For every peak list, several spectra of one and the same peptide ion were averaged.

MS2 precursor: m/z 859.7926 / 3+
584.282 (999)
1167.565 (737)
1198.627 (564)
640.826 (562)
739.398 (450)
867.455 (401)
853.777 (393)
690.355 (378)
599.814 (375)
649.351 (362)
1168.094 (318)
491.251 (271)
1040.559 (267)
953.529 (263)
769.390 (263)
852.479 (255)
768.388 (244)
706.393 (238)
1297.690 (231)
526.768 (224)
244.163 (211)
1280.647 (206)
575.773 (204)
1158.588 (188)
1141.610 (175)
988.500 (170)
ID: RPAAPTSSVNADIVGTSTLHSASLPK
Estimated confidence: very high
Elemental formula: C110H185N33O38 | Calculated mass: 2576.3558 Da | Intensity explained: 94%
Fragment matches: 244.163 is y2 | 491.251 is b10(2+) | 526.768 is b11(2+) | 575.773 is b12-NH3(2+) | 584.282 is b12(2+) | 599.814 is y12(2+) | 640.826 is b13(2+) | 649.351 is y13(2+) | 690.355 is b14(2+) | 739.398 is y7 | 768.388 is b8 | 769.390 is b16(2+) | 852.479 is y8 | 853.777 is precursor-H2O(3+) | 867.455 is b9 | 953.529 is y9 | 988.500 is b20(2+) | 1040.559 is y10 | 1141.610 is y11 | 1158.588 is b24-H2O(2+) | 1167.565 is b12 | 1198.627 is y12 | 1280.647 is b13 | 1297.690 is y13

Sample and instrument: The sample under study is from Zea mays. Fragmentation technique: CID.